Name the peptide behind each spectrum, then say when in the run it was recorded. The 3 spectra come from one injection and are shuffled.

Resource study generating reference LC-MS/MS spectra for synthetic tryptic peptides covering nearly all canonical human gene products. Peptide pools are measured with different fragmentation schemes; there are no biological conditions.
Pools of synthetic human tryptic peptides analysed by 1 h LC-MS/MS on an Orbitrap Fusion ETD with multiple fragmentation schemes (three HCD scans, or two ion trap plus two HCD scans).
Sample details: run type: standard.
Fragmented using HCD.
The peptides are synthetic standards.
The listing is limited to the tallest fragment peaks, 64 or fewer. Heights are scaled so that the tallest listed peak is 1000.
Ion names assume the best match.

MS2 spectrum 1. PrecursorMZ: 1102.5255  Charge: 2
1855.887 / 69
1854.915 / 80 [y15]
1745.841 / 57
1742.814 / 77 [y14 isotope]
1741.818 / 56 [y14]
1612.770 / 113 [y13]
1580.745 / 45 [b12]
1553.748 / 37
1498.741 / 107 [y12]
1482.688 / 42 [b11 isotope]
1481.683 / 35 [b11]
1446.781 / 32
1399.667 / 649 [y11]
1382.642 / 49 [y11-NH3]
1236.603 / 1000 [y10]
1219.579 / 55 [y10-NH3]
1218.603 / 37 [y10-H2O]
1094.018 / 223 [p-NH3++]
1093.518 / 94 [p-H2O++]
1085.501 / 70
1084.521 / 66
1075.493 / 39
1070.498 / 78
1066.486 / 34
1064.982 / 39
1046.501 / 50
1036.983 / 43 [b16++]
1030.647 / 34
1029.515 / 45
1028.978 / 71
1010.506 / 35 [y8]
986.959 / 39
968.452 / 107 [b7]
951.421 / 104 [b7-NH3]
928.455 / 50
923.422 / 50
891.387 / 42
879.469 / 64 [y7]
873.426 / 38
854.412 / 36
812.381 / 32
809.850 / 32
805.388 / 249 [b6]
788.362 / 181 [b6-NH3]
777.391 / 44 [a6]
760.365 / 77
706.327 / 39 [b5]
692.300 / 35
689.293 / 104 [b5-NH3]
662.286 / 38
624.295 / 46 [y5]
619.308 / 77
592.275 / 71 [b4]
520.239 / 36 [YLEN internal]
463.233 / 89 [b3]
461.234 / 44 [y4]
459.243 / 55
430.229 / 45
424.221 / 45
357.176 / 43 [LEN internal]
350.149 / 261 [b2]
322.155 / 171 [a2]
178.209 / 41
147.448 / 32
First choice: WYLENVYPEMRVYNNTL, 0.99
Recorded at 52.0 min

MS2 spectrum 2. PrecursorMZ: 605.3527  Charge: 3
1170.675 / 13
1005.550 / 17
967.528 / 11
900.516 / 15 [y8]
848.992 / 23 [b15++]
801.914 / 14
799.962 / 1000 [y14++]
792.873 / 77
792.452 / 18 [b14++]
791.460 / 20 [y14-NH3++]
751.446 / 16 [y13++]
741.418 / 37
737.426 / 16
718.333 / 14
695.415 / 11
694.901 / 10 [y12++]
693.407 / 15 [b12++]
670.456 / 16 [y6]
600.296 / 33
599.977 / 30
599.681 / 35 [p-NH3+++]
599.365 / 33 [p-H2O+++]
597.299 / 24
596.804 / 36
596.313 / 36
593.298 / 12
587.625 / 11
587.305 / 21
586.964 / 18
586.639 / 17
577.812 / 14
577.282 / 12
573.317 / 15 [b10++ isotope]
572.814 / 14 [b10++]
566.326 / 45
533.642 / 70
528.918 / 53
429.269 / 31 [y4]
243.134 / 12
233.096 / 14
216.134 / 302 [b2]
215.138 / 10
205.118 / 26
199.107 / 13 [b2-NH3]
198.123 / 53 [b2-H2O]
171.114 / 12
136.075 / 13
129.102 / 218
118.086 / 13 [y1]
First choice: SKPIVNFKDDLKPTLV, 0.99
Recorded at 39.3 min

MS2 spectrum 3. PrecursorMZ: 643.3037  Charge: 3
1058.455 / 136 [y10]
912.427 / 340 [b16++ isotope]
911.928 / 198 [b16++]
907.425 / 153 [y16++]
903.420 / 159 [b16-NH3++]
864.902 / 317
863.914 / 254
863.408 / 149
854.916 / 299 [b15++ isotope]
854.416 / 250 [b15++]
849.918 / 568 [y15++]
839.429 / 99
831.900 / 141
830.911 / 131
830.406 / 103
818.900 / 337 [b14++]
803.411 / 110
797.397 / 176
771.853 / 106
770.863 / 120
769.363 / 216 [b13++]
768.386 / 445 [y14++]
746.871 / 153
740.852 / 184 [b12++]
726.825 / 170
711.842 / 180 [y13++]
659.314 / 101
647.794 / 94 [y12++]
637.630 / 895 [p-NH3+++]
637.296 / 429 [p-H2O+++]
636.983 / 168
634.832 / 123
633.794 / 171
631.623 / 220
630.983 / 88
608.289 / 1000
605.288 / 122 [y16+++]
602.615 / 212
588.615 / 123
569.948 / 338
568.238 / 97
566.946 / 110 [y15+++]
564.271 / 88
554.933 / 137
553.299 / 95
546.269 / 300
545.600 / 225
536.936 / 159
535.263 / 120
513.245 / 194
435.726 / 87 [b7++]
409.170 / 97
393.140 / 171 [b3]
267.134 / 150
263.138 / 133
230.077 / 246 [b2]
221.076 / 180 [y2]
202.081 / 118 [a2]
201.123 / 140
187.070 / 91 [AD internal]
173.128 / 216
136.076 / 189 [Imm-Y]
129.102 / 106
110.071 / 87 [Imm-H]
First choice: NDYLKVHMDNIHGVADS, 0.99
Recorded at 33.1 min